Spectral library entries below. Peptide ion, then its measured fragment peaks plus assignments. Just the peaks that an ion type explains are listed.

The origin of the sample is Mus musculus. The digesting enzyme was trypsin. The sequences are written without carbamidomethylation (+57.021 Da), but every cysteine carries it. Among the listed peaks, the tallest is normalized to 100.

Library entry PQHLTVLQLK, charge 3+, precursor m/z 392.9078
101.071[24] (imm. Q)
110.072[6] (imm. H)
129.102[49] (y1-H2O)
130.086[32] (y1-NH3)
147.113[48] (y1)
242.185[7] (y2-H2O)
260.198[39] (y2)
338.692[17] (b6^2)
370.245[21] (y3-H2O)
371.232[32] (y3-NH3)
388.254[16] (y3)
395.233[7] (b7^2)
459.266[7] (b8^2)
476.297[100] (y8^2)
501.339[52] (y4)
648.382[11] (a6)
676.377[65] (b6)
789.461[13] (b7)
917.513[7] (b8)
Chance of being right: 99%